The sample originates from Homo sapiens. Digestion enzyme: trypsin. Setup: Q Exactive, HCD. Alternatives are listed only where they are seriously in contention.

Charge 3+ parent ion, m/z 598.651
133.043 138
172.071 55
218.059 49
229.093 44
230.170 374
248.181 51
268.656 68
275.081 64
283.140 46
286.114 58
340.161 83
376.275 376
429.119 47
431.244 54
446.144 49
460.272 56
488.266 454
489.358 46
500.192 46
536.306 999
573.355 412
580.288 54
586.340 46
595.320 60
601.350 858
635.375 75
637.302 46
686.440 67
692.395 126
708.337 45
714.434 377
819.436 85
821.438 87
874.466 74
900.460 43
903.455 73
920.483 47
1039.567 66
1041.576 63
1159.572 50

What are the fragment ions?
  376.275 y1 +K(+229.16)
  536.306 y2 +C(+57.02)
  268.656 y2++
  635.375 y3 +V
  692.395 y4 +G
  920.483 y7 +GGN
  431.244 b2 +(+229.16)-SN
  488.266 b3 +G
  601.350 b4 +L
  714.434 b5 +I
  874.466 b6 +C(+57.02)
  1159.572 b10
  903.455 y7-NH3
  460.272 a3
  573.355 a4
  686.440 a5
  172.071 internal NG
  218.059 internal C(+57.02)G
  229.093 internal GGN
  275.081 internal C(+57.02)GG
  286.114 internal GGNG
  133.043 imm(C(cam))
  230.170 cleaved tag

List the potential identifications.
1. (+229.16)-SNGLIC(+57.02)GGNGVC(+57.02)K(+229.16), firm, 99%

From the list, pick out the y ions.
y1, y2, y3, y4 and y7.

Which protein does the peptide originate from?
Integrin beta-1 (ITGB1, P05556), residues 563 to 575.

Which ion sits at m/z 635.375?
What appears at m/z 635.375 is y3, namely the last 3 residues (VCK), charge 1+.